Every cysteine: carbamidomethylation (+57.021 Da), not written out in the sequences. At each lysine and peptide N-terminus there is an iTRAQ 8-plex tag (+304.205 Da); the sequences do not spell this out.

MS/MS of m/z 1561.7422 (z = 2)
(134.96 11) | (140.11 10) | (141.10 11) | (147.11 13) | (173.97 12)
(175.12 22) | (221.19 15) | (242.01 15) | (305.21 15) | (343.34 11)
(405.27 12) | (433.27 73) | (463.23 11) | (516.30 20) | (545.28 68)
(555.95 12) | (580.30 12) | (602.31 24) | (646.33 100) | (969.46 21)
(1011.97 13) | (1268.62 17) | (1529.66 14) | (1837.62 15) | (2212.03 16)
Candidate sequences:
  QM[+15.9949]SPLQQSQVMCDLANHADTPICR as its M+2 isotope [likely]
  QM[+15.9949]SPLQQSQVMCDLAN[+0.9840]HADTPICR as its M+1 isotope [long shot]
  QMSPLQQSQVM[+15.9949]CDLANHADTPICR as its M+2 isotope [long shot]
Protein match: Water-soluble carotenoid protein (MAE_18910, B0JWN3)
Location: 73-96
Organism: Microcystis aeruginosa
Matched peaks under the best match: 175.12 y1; 545.28 y4; 646.33 y5; 969.46 y8; 433.27 b1; 580.30 b2; 516.30 b2-CH4SO; 405.27 a1; 305.21 tag ion

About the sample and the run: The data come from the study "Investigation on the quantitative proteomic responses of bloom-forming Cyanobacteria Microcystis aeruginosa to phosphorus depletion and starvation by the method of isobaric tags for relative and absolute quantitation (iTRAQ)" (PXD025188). Sample organism: Microcystis aeruginosa. The sample: strain: FACHB-905; material: cells; medium: BG-11 with varied phosphorus; time: 7 days; mixed conditions: phosphorus 5.4 mg/L (2 replicates), 0.054 mg/L (3 replicates), 0 mg/L (3 replicates); fraction: SCX fraction 8. Digestion protease: trypsin. Run on Q Exactive HF, fragmented with HCD.